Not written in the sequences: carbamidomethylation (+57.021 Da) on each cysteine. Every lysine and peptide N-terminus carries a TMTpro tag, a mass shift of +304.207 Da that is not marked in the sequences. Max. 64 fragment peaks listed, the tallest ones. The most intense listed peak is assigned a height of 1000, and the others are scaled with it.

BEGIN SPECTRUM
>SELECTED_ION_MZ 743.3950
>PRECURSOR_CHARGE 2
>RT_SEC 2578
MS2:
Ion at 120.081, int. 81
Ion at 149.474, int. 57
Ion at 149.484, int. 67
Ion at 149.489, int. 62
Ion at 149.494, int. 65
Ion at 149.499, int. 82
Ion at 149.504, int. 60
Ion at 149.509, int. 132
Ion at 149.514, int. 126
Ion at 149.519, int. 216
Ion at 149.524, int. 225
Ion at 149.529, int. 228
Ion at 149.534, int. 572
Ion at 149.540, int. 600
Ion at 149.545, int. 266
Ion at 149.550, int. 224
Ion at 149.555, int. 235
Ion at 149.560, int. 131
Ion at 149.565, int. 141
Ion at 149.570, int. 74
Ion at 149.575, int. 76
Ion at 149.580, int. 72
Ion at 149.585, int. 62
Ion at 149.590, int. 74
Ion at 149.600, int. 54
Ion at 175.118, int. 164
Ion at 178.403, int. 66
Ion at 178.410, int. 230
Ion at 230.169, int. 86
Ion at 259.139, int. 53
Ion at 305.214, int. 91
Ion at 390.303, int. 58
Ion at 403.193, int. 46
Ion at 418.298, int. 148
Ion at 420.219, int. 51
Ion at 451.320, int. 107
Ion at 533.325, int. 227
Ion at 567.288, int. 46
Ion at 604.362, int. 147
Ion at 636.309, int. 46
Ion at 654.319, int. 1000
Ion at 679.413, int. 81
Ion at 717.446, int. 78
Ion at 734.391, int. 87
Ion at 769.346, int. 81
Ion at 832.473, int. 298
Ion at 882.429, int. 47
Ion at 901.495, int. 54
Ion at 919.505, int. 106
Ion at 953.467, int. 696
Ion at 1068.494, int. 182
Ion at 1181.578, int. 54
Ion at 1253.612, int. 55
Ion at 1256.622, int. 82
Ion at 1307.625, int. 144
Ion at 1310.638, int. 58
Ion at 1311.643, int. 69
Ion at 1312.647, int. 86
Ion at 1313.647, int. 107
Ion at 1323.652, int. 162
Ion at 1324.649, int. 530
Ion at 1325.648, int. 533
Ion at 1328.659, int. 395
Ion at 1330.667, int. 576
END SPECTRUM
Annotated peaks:
  175.118 y1
  420.219 y4
  567.288 y5
  654.319 y6
  769.346 y7
  882.429 y8
  953.467 y9
  1068.494 y10
  418.298 b1
  533.325 b2
  604.362 b3
  717.446 b4
  832.473 b5
  919.505 b6
  259.139 y2-NH3
  403.193 y4-NH3
  636.309 y6-H2O
  901.495 b6-H2O
  390.303 a1
  734.391 prec-H2O++
  120.081 Imm-F
  305.214 tag ion
Sequences that fit:
  LDALDSFGSTR | very strong
Molecular formula: C58[13C]7H105N15[15N]2O22 | Matched intensity: 34% | Backbone bonds with an ion: 8 of 10 | Taxon: Homo sapiens | Neutral mass: 1484.775 Da

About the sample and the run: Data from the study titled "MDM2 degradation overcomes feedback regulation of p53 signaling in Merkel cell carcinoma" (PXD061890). Organism(s): Homo sapiens. The digest was prepared with trypsin. Acquired on Orbitrap Fusion Lumos with HCD.